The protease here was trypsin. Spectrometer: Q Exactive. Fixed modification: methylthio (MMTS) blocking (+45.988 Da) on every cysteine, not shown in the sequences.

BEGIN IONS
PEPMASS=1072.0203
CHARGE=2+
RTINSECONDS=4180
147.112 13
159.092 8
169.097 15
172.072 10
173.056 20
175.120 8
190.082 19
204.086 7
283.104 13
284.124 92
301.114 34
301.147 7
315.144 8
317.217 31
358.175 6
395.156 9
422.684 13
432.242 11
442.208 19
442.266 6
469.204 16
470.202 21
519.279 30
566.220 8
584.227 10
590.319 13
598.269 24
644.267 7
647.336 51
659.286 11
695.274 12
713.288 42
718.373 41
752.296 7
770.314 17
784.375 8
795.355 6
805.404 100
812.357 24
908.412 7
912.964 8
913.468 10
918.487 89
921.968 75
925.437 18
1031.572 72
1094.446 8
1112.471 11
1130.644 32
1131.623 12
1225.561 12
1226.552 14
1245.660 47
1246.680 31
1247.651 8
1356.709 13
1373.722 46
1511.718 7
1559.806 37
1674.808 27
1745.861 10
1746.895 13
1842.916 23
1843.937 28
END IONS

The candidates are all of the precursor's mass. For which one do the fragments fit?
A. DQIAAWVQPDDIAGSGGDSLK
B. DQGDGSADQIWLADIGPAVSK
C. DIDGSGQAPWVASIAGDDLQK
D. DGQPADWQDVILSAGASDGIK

D fits best.

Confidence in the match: confident, 99%
Fragment assignments: 147.112 (y1); 159.092 (W immonium); 169.097 (int(PA)); 173.056 (b2); 283.104 (b3-H2O); 284.124 (int(PAD)); 301.114 (b3); 315.144 (int(WQ)); 317.217 (y3); 432.242 (y4); 469.204 (b5); 470.202 (int(PADW)); 519.279 (y5); 566.220 (b6-H2O); 584.227 (b6); 590.319 (y6); 647.336 (y7); 713.288 (int(PADWQD)); 718.373 (y8); 752.296 (b7-H2O); 770.314 (b7); 805.404 (y9); 912.964 (y18-H2O++); 913.468 (y18-H2O++ isotope); 918.487 (y10); 921.968 (y18++); 1031.572 (y11); 1094.446 (b10-H2O); 1112.471 (b10); 1130.644 (y12); 1225.561 (b11); 1245.660 (y13); 1356.709 (y14-NH3); 1373.722 (y14); 1559.806 (y15); 1674.808 (y16); 1745.861 (y17); 1842.916 (y18)